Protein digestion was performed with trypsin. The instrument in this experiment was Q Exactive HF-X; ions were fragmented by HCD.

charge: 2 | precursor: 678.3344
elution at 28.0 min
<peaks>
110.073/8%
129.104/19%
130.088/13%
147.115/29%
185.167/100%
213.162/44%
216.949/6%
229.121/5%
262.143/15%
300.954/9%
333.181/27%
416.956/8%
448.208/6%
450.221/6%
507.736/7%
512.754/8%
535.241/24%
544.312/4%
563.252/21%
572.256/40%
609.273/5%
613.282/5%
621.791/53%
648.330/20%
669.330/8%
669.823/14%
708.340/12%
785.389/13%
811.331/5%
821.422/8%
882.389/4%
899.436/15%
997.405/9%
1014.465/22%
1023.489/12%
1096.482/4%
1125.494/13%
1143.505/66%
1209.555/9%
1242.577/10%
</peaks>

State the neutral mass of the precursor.
M = (m/z − 1.00728) × 2 = 1354.654 Da.

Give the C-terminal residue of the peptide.
Lysine, i.e. K.

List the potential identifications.
1. IVEDNHLSDADK (99%)

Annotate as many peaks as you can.
| m/z | ion |
|---|---|
| 110.073 | imm H |
| 129.104 | y1-H2O+ |
| 130.088 | y1-NH3+ |
| 147.115 | y1+ |
| 185.167 | a2+ |
| 213.162 | b2+ |
| 229.121 | int(VE) |
| 262.143 | y2+ |
| 333.181 | y3+ |
| 448.208 | y4+ |
| 450.221 | y8++ |
| 507.736 | y9++ |
| 535.241 | y5+ |
| 563.252 | y10-H2O++ |
| 572.256 | y10++ |
| 613.282 | y11-NH3++ |
| 621.791 | y11++ |
| 648.330 | y6+ |
| 669.330 | precursor-H2O++ |
| 669.823 | precursor-NH3++ |
| 708.340 | b6+ |
| 785.389 | y7+ |
| 821.422 | b7+ |
| 899.436 | y8+ |
| 1014.465 | y9+ |
| 1023.489 | b9+ |
| 1125.494 | y10-H2O+ |
| 1143.505 | y10+ |
| 1209.555 | b11+ |
| 1242.577 | y11+ |

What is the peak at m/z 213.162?
m/z 213.162 corresponds to b2+, i.e. the first 2 residues (IV), charge 1+.

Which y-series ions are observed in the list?
y1, y2, y3, y4, y5, y6, y7, y8, y9, y10 and y11.